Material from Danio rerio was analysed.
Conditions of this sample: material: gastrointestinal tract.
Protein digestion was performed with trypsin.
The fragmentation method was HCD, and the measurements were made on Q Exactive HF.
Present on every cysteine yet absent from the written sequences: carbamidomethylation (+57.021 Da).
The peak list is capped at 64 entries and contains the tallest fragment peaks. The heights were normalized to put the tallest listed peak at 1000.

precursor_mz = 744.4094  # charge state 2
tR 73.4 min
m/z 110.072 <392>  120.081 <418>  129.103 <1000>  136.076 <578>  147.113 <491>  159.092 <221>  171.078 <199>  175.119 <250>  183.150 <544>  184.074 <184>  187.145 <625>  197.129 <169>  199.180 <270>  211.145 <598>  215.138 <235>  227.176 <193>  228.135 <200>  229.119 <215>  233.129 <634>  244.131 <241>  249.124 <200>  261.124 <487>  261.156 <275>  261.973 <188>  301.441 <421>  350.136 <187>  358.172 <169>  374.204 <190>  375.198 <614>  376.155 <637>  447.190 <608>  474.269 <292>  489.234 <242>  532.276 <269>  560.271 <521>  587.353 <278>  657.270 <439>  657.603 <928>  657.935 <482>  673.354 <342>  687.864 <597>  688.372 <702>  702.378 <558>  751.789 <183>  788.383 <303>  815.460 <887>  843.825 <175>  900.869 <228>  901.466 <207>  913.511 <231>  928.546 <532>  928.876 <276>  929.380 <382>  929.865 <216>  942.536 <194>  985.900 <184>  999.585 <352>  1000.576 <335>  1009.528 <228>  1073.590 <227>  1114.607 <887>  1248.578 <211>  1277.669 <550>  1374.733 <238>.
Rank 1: IPYDAILDLVNNK
ID confidence: confident
Runners-up: none in contention
Mods: none
Calculated mass: 1486.8031 Da
Bond coverage: 12 of 12
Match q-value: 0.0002
Protein: Sulfhydryl oxidase (qsox2, F1QJL3)
Protein positions: 361-373
Species: Danio rerio
Neutral mass: 1486.804 Da
Order not shown by the fragments: none
Annotated peaks: 129.103 is y1-H2O, 815.460 is y7, 1114.607 is y10, 688.372 is y12++ M+1, 233.129 is int(PY-CO), 375.198 is y3, 447.190 is int(PYDA), 211.145 is b2, 687.864 is y12++, 136.076 is immonium Y, 702.378 is y6, 1277.669 is y11, 183.150 is a2, 928.546 is y8, 560.271 is b5, 147.113 is y1, 261.124 is int(PY), 999.585 is y9, 673.354 is b6, 474.269 is y4, 587.353 is y5, 261.156 is y2, 199.180 is int(IL-CO), 532.276 is a5, 489.234 is b4, 244.131 is y2-NH3, 1374.733 is y12, 229.119 is int(LD), 901.466 is b8, 227.176 is int(IL), 374.204 is b3, 350.136 is int(YDA), 358.172 is y3-NH3